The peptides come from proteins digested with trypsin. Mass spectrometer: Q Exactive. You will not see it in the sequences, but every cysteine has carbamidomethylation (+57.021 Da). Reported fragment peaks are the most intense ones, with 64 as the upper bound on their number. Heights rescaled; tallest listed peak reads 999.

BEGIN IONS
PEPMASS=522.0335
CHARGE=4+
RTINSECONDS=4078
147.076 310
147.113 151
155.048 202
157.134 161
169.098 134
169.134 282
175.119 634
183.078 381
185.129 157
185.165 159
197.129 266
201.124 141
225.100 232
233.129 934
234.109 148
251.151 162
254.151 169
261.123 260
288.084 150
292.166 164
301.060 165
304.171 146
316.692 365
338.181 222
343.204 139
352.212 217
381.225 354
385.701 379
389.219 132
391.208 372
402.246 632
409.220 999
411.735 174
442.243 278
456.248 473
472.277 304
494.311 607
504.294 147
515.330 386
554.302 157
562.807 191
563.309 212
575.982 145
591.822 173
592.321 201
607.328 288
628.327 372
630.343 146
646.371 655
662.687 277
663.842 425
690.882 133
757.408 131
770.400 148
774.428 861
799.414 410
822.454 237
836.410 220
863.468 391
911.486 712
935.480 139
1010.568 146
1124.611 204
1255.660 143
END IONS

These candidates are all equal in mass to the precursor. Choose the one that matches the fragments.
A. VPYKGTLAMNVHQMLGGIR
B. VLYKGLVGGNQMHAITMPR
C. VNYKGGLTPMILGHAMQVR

A: VPYKGTLAMNVHQMLGGIR. b and y ion matches: 19 for A, 2 for B and 5 for C.

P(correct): 99%
Ions assigned: 175.119: y1 | 402.246: y4 | 515.330: y5 | 646.371: y6 | 774.428: y7 | 911.486: y8 | 456.248: y8(2+) | 1010.568: y9 | 1124.611: y10 | 562.807: y10(2+) | 1255.660: y11 | 628.327: y11(2+) | 663.842: y12(2+) | 799.414: y15(2+) | 863.468: y16(2+) | 575.982: y16(3+) | 630.343: y17(3+) | 662.687: y18(3+) | 197.129: b2 | 757.408: y7-17 | 169.134: a2 | 157.134: internal LA-28 | 185.129: internal LA | 233.129: internal PY-28 | 261.123: internal PY | 292.166: internal YK | 389.219: internal PYK | 563.309: y10(2+) isotope